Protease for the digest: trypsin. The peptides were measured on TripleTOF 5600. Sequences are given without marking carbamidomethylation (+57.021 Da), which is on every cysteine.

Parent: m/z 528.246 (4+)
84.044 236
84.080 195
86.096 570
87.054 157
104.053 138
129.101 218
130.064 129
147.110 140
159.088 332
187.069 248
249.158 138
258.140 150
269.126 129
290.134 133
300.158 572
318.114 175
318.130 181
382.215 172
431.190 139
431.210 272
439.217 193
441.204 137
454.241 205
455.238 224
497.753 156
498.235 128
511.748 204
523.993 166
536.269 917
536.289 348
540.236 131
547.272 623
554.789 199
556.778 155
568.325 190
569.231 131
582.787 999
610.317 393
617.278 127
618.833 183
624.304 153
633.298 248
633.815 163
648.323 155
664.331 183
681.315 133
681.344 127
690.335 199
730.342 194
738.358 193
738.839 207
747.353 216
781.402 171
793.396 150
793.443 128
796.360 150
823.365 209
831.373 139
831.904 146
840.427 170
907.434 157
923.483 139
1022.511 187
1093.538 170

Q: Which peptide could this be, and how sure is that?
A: {"LGEMWNNTAADDKQPYEK": "99%"}

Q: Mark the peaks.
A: 147.110 is y_1+; 439.217 is y_3+; 536.269 is y_4+; 664.331 is y_5+; 907.434 is y_7+; 511.748 is y_8++; 1093.538 is y_9+; 547.272 is y_9++; 582.787 is y_10++; 633.298 is y_11++; 690.335 is y_12++; 747.353 is y_13++; 300.158 is b_3+; 431.190 is b_4+; 617.278 is b_5+; 258.140 is y_2-H2O+; 624.304 is y_11-H2O++; 681.315 is y_12-H2O++; 738.839 is y_13-NH3++; 831.373 is y_14-H2O++; 523.993 is prec-NH3++++; 290.134 is internal MW-CO; 318.114 is internal GEM; 318.130 is internal MW; 84.044 is immonium E-H2O; 84.080 is immonium K-NH3; 86.096 is immonium L/I; 87.054 is immonium N; 104.053 is immonium M

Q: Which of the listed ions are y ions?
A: y1, y3, y4, y5, y7, y8, y9, y10, y11, y12 and y13.

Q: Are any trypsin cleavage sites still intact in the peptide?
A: 1, located after K13.

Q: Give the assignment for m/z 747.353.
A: m/z 747.353 is identified as y_13++, representing the last 13 residues (NNTAADDKQPYEK), charge 2+.